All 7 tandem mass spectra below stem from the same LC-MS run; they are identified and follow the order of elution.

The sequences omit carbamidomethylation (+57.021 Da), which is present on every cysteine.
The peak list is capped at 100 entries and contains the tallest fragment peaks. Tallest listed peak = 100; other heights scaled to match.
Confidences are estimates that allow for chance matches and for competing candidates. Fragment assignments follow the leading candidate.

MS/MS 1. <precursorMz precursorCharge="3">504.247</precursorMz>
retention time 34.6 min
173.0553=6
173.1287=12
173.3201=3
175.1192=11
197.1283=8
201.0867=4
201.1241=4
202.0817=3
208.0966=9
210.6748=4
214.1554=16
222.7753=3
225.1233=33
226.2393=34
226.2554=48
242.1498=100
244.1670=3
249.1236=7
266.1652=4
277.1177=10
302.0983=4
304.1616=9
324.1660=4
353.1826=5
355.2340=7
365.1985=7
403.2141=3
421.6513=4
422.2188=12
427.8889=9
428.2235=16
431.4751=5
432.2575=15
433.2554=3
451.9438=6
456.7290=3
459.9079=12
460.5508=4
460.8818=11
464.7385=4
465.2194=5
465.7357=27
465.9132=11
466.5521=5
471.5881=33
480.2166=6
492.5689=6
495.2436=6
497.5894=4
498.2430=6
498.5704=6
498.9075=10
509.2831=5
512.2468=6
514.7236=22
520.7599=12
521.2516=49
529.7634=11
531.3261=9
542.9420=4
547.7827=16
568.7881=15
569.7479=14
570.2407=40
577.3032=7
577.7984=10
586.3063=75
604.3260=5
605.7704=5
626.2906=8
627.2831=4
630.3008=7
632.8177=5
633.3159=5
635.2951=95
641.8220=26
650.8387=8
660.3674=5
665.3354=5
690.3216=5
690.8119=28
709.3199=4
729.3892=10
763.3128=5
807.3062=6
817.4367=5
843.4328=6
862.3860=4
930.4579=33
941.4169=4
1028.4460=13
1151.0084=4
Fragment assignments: y1 at 175.1192, y2 at 304.1616, y3 at 432.2575, y4 at 531.3261, y4++ at 266.1652, y5 at 660.3674, y7 at 941.4169, y8 at 1028.4460, y8++ at 514.7236, y10++ at 635.2951, y11+++ at 466.5521, b2 at 242.1498, b3 at 355.2340, y6-H3PO4 at 729.3892, y6-H3PO4++ at 365.1985, y7-H3PO4 at 843.4328, y7-H3PO4++ at 422.2188, y8-H3PO4 at 930.4579, y8-H3PO4++ at 465.7357, y9-H3PO4++ at 529.7634, y9-H2O++ at 569.7479, y9-NH3++ at 570.2407, y10-H3PO4++ at 586.3063, y10-H2O++ at 626.2906, y11-H2O++ at 690.3216, y11-NH3++ at 690.8119, b2-NH3 at 225.1233, a2 at 214.1554, p-H3PO4+++ at 471.5881, p-H2O+++ at 498.2430, p-NH3+++ at 498.5704, int. SN at 202.0817, p-NH3+++ isotope at 498.9075
Leading candidate: LQLQSNS[+79.9663]EVKER
Certainty: 99%
Not ruled out: n/a
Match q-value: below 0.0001

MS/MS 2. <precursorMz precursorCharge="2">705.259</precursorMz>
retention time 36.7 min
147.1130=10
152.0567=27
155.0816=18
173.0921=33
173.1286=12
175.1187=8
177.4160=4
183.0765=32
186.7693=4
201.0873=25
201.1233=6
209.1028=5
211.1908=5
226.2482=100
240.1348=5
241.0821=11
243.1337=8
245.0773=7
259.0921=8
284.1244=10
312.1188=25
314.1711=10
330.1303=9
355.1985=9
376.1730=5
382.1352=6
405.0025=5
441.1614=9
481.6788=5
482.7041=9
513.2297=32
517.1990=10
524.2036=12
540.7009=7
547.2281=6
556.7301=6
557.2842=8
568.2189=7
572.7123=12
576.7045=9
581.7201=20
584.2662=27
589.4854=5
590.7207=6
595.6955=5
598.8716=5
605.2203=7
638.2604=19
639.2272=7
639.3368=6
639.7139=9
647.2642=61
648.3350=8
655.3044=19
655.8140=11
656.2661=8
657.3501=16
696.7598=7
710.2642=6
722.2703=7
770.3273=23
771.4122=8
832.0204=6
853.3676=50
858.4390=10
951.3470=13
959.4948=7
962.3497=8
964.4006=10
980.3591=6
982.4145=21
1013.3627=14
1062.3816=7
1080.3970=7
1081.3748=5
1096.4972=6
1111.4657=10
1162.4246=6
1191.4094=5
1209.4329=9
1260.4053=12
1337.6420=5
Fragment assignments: y3 at 376.1730, y4 at 513.2297, y5 at 584.2662, y6 at 655.3044, y7 at 770.3273, y8 at 951.3470, y9 at 1080.3970, y9++ at 540.7009, y10 at 1209.4329, y10++ at 605.2203, b2 at 201.0873, b3 at 330.1303, b11++ at 639.7139, y2-H2O at 243.1337, y8-H3PO4 at 853.3676, y9-H3PO4 at 982.4145, y9-H2O at 1062.3816, y10-H3PO4 at 1111.4657, y10-H2O at 1191.4094, b2-H2O at 183.0765, b3-H2O at 312.1188, b4-H2O at 441.1614, b11-H2O at 1260.4053, b11-H3PO4++ at 590.7207, a2 at 173.0921, p-H3PO4++ at 656.2661, int. AH at 209.1028, int. EE-H2O at 241.0821, int. DE at 245.0773, int. EE at 259.0921, int. HDE at 382.1352
Leading candidate: EAEET[+79.9663]DAAHDEL
Certainty: 99%
Not ruled out: n/a
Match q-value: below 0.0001

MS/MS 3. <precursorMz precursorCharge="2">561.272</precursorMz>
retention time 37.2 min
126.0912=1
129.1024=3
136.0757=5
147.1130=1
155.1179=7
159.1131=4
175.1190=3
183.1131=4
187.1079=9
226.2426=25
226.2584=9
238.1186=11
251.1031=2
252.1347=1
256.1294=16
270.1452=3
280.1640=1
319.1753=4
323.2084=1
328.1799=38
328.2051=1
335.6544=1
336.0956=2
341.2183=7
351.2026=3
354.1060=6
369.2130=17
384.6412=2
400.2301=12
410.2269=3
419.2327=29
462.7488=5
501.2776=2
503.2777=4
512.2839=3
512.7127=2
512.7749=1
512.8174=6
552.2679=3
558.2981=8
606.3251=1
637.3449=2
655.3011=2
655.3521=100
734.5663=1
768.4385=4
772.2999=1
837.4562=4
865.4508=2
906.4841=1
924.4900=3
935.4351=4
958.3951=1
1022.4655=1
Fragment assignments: y1 at 175.1190, y3 at 400.2301, y4 at 501.2776, y5 at 558.2981, y6 at 655.3521, y6++ at 328.1799, y7 at 768.4385, y8 at 935.4351, y9 at 1022.4655, b2 at 187.1079, b3 at 354.1060, y6-H2O at 637.3449, y6-H2O++ at 319.1753, y8-H3PO4 at 837.4562, y8-H3PO4++ at 419.2327, y9-H3PO4 at 924.4900, y9-H3PO4++ at 462.7488, b3-H3PO4 at 256.1294, b3-H2O at 336.0956, b4-H3PO4 at 369.2130, a2 at 159.1131, p-H3PO4++ at 512.2839, p-H2O++ at 552.2679
Leading candidate: VSS[+79.9663]LPGTPQR
Certainty: 99%
Not ruled out: n/a
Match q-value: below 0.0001

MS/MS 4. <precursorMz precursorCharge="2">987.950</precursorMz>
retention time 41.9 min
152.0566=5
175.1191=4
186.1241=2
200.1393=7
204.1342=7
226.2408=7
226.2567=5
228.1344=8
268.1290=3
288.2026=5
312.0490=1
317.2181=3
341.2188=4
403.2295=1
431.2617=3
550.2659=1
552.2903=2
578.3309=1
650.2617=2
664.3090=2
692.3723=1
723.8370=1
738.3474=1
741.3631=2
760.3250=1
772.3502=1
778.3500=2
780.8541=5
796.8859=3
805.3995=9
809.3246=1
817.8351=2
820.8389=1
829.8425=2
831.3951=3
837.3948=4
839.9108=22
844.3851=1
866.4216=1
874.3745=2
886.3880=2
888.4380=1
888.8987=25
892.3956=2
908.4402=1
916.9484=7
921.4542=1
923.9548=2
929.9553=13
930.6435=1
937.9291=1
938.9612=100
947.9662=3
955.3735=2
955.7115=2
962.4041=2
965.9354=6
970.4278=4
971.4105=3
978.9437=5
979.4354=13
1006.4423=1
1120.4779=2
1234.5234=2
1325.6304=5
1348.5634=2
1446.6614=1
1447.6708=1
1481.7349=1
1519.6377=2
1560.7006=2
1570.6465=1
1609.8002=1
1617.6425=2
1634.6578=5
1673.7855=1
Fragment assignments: y2 at 204.1342, y3 at 317.2181, y4 at 431.2617, y5 at 578.3309, y7 at 692.3723, y14 at 1325.6304, y15 at 1481.7349, y15++ at 741.3631, y16 at 1609.8002, y16++ at 805.3995, y17++ at 888.8987, b5 at 650.2617, b16++ at 829.8425, b17++ at 886.3880, y2-H2O at 186.1241, y16-NH3++ at 796.8859, y17-H3PO4++ at 839.9108, y18-H3PO4++ at 888.4380, b3-H3PO4 at 268.1290, b5-H3PO4 at 552.2903, b15-H3PO4 at 1446.6614, b15-H3PO4++ at 723.8370, b16-H3PO4 at 1560.7006, b16-H3PO4++ at 780.8541, b16-H2O++ at 820.8389, b17-H3PO4 at 1673.7855, b17-H3PO4++ at 837.3948, p-H3PO4++ at 938.9612, p-H2O++ at 978.9437, p-NH3++ at 979.4354, int. NI-CO at 200.1393, int. NI at 228.1344, b15-H3PO4 isotope at 1447.6708
Leading candidate: TPS[+79.9663]QRPSTSSSSGGFNIGK
Certainty: 99%
Not ruled out: n/a

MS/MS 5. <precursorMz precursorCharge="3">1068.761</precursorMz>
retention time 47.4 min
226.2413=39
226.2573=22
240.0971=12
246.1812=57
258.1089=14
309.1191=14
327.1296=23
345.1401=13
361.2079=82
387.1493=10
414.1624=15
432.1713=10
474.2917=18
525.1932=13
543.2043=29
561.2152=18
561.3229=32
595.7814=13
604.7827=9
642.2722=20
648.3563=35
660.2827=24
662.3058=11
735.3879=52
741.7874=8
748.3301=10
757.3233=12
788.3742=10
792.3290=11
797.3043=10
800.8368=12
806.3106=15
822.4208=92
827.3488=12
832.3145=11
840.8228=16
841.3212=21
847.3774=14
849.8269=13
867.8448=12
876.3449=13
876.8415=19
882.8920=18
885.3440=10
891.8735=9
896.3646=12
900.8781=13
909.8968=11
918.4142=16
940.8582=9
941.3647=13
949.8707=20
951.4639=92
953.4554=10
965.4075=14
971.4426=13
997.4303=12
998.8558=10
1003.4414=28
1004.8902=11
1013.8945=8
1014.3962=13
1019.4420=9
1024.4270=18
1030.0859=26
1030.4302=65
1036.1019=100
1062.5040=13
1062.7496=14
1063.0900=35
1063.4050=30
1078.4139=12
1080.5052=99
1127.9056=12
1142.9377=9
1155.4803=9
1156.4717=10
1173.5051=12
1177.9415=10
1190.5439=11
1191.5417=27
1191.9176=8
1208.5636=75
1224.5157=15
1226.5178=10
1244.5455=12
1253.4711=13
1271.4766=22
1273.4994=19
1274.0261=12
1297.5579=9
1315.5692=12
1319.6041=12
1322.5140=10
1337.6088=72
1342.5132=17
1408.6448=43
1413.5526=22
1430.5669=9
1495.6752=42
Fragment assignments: y2 at 246.1812, y3 at 361.2079, y4 at 474.2917, y5 at 561.3229, y6 at 648.3563, y7 at 735.3879, y8 at 822.4208, y9 at 951.4639, y10 at 1080.5052, y11 at 1208.5636, y11++ at 604.7827, y12 at 1337.6088, y13 at 1408.6448, y14 at 1495.6752, y16++ at 896.3646, y26++ at 1430.5669, b3 at 345.1401, b4 at 432.1713, b5 at 561.2152, b6 at 660.2827, b7 at 788.3742, b11 at 1271.4766, b12 at 1342.5132, b13 at 1413.5526, b18++ at 998.8558, b21++ at 1191.9176, y10-H2O at 1062.5040, y11-H2O at 1190.5439, y11-NH3 at 1191.5417, y11-H2O++ at 595.7814, y12-H2O at 1319.6041, y16-H3PO4++ at 847.3774, y17-H3PO4++ at 882.8920, y18-H3PO4++ at 918.4142, y20-H3PO4++ at 1019.4420, b3-H2O at 327.1296, b4-H2O at 414.1624, b5-H2O at 543.2043, b6-H2O at 642.2722, b9-H3PO4 at 971.4426, b11-H3PO4 at 1173.5051, b11-H2O at 1253.4711, b12-H3PO4 at 1244.5455, b13-H3PO4 at 1315.5692, b14-H3PO4++ at 741.7874, b15-H3PO4++ at 806.3106, b16-H3PO4++ at 849.8269, b17-H3PO4++ at 885.3440, b18-H3PO4++ at 949.8707, b19-H3PO4++ at 1013.8945, b20-H3PO4++ at 1078.4139, b21-H3PO4++ at 1142.9377, p-H3PO4+++ at 1036.1019, p-H2O+++ at 1062.7496, p-NH3+++ at 1063.0900, int. EQ-H2O at 240.0971, int. EQ at 258.1089, int. EQE at 387.1493, b19-H3PO4++ isotope at 1014.3962
Leading candidate: ESQSEVKS[+79.9663]NSDAAS[+79.9663]ESAEQEESSSSIDVK
Certainty: 90%
Not ruled out: ESQSEVKSNS[+79.9663]DAAS[+79.9663]ESAEQEESSSSIDVK (10%)
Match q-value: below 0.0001

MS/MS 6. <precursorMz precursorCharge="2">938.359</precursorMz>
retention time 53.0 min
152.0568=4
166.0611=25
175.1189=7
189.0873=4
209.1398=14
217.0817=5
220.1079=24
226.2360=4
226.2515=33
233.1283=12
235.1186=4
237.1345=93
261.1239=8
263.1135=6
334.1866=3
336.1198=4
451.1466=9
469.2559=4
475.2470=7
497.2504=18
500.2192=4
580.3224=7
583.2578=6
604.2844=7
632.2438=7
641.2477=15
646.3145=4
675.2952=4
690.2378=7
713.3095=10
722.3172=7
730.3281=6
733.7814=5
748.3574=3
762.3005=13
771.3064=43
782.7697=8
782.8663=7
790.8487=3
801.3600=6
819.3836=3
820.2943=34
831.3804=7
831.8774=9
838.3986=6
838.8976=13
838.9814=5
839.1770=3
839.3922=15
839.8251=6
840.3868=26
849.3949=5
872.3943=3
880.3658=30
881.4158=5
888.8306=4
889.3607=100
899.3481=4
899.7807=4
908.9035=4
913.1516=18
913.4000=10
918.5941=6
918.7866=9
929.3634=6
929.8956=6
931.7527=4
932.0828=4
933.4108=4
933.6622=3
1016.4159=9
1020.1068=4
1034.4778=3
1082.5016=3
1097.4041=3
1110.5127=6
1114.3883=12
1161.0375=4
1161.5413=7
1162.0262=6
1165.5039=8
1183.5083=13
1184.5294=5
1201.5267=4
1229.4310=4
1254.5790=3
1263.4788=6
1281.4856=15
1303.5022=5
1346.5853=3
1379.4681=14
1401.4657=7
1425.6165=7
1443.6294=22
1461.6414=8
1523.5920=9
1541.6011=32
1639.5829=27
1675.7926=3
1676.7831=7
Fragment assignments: y1 at 175.1189, y5 at 604.2844, y8 at 899.3481, y12 at 1379.4681, y12++ at 690.2378, y14 at 1639.5829, y14++ at 820.2943, y15++ at 888.8306, b2 at 237.1345, b3 at 334.1866, b4 at 497.2504, b12 at 1401.4657, y7-H3PO4 at 730.3281, y8-H3PO4 at 801.3600, y10-H3PO4 at 1097.4041, y12-H3PO4 at 1281.4856, y12-H3PO4++ at 641.2477, y14-H3PO4 at 1541.6011, y14-H3PO4++ at 771.3064, b12-H3PO4 at 1303.5022, a2 at 209.1398, a4 at 469.2559, int. PY-CO at 233.1283, int. HP at 235.1186, int. PY at 261.1239
Leading candidate: VHPYPSS[+79.9663]EAGS[+79.9663]EGGWR
Certainty: 85%
Not ruled out: VHPYPS[+79.9663]SEAGS[+79.9663]EGGWR (10%)

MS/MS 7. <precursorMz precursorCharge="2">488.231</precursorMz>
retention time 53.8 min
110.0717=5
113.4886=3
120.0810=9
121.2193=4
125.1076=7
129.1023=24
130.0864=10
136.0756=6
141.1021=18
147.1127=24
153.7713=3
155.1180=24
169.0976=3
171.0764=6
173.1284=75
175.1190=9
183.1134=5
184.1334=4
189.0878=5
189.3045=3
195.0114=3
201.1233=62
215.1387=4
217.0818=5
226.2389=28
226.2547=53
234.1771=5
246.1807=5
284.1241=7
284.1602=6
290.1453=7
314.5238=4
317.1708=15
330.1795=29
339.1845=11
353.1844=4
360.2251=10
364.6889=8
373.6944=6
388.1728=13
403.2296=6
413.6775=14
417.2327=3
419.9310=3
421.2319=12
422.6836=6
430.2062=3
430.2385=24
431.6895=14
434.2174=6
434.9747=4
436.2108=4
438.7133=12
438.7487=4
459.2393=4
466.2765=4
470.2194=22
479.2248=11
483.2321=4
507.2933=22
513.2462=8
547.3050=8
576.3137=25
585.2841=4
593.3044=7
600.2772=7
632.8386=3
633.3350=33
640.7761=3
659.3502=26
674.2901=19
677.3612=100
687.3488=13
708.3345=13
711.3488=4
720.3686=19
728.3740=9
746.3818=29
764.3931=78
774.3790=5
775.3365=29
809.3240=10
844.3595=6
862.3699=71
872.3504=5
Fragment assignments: y1 at 147.1127, y2 at 246.1807, y3 at 360.2251, y4 at 507.2933, y5 at 674.2901, y6 at 775.3365, y6++ at 388.1728, y7 at 862.3699, y7++ at 431.6895, b2 at 201.1233, y1-H2O at 129.1023, y1-NH3 at 130.0864, y5-H3PO4 at 576.3137, y6-H3PO4 at 677.3612, y6-H3PO4++ at 339.1845, y7-H3PO4 at 764.3931, y7-H2O at 844.3595, y7-H2O++ at 422.6836, b2-H2O at 183.1134, b3-H2O at 284.1602, a2 at 173.1284, p-H2O++ at 479.2248, int. ST-H2O at 171.0764, int. ST at 189.0878, imm(F) at 120.0810
Leading candidate: LSTS[+79.9663]FNVK
Certainty: 99%
Not ruled out: n/a
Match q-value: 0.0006

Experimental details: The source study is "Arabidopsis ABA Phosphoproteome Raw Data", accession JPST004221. The sample under study is from Arabidopsis thaliana. The study tracks how the Arabidopsis phosphoproteome responds to abscisic acid over time in shoots and roots. Two-week-old wild-type Col-0 seedlings were treated with 50 µM ABA for 0, 15, 30 and 90 min, with three independent biological replicates per condition. Experimental condition: strain: Col-0; genotype: wild type; material: root; treatment: abscisic acid (ABA); dose: 50 µM; time: 0 min; extract: phosphopeptide enrichment (HAMMOC). Protease used: trypsin. MS2 spectra: HCD, acquired on Q Exactive.